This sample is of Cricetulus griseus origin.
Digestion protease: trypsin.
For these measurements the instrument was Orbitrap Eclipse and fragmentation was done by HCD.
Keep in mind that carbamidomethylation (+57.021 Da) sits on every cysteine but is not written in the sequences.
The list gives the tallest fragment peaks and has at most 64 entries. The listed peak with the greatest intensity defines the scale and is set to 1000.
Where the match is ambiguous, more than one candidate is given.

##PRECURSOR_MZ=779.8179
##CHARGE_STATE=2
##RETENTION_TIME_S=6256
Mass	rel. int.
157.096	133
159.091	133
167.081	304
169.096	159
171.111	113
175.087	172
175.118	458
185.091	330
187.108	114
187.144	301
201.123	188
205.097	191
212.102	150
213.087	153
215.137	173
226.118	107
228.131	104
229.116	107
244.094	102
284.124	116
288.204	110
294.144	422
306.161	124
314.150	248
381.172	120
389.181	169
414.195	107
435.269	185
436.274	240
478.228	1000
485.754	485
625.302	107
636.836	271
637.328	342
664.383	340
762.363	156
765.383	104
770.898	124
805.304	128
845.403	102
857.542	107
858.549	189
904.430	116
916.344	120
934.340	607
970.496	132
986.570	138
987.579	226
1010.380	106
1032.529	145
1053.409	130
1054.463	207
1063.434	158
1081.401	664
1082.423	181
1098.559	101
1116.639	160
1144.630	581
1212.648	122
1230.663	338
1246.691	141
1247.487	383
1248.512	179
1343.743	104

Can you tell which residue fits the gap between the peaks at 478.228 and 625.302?
It works out to 147.074, which fits phenylalanine (F) (residue mass 147.068).

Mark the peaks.
y3 +FGA (294.144), y4 +S (381.172), y5 +P (478.228), y6 +F (625.302), b2 +AP (169.096), b3 +D (284.124), b8 (805.304), b9 +E (934.340), b10 +F (1081.401), b9-H2O (916.344), b12-H2O (1247.487), a10 (1053.409), internal PSFG (389.181)

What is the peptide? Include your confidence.
APDMSSSEEFPSFGA, probability 99%

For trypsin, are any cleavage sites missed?
There are none.